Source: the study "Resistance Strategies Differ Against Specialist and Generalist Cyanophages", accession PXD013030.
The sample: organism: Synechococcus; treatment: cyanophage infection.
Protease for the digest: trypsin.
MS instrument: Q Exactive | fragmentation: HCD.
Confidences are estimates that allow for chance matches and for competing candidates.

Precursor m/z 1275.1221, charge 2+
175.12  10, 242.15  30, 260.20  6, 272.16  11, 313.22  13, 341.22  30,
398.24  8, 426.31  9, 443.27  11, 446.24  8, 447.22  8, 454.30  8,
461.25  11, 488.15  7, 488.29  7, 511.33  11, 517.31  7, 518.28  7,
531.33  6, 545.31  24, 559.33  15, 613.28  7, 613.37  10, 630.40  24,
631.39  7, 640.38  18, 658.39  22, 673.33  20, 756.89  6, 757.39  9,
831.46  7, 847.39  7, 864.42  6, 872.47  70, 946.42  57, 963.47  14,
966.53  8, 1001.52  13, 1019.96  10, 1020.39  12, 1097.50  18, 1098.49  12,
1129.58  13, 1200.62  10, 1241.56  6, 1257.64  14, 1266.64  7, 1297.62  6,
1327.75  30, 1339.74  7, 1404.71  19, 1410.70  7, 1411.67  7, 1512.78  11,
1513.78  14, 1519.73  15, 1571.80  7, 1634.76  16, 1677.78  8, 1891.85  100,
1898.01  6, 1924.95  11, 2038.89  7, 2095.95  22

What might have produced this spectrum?
GLAVLGFPC[+57.0215]N[+0.9840]DFGAQEPGSLEEIK (confidence 0.99)

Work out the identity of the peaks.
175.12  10 [?], 242.15  30 [b3], 260.20  6 [y2], 272.16  11 [?], 313.22  13 [a4], 341.22  30 [b4],
398.24  8 [?], 426.31  9 [a5], 443.27  11 [?], 446.24  8 [?], 447.22  8 [?], 454.30  8 [b5],
461.25  11 [?], 488.15  7 [int PC[+57.0215]N[+0.9840]D], 488.29  7 [?], 511.33  11 [b6], 517.31  7 [?], 518.28  7 [y4],
531.33  6 [?], 545.31  24 [?], 559.33  15 [?], 613.28  7 [int PGSLEE], 613.37  10 [?], 630.40  24 [a7],
631.39  7 [?], 640.38  18 [b7-H2O], 658.39  22 [b7], 673.33  20 [?], 756.89  6 [?], 757.39  9 [?],
831.46  7 [?], 847.39  7 [?], 864.42  6 [?], 872.47  70 [y8], 946.42  57 [y17(2+)], 963.47  14 [?],
966.53  8 [?], 1001.52  13 [y9], 1019.96  10 [y18(2+)], 1020.39  12 [?], 1097.50  18 [?], 1098.49  12 [?],
1129.58  13 [y10], 1200.62  10 [y11], 1241.56  6 [?], 1257.64  14 [y12], 1266.64  7 [?], 1297.62  6 [?],
1327.75  30 [?], 1339.74  7 [?], 1404.71  19 [y13], 1410.70  7 [?], 1411.67  7 [?], 1512.78  11 [?],
1513.78  14 [?], 1519.73  15 [y14], 1571.80  7 [?], 1634.76  16 [y15], 1677.78  8 [b16], 1891.85  100 [y17],
1898.01  6 [?], 1924.95  11 [?], 2038.89  7 [?], 2095.95  22 [y19]

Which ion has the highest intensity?
The peak at m/z 1891.85 belongs to y17, i.e. the last 17 residues (PCNDFGAQEPGSLEEIK), charge 1+.

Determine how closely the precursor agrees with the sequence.
Using the theoretical m/z of 1275.1151, one obtains an error of +5.5 ppm.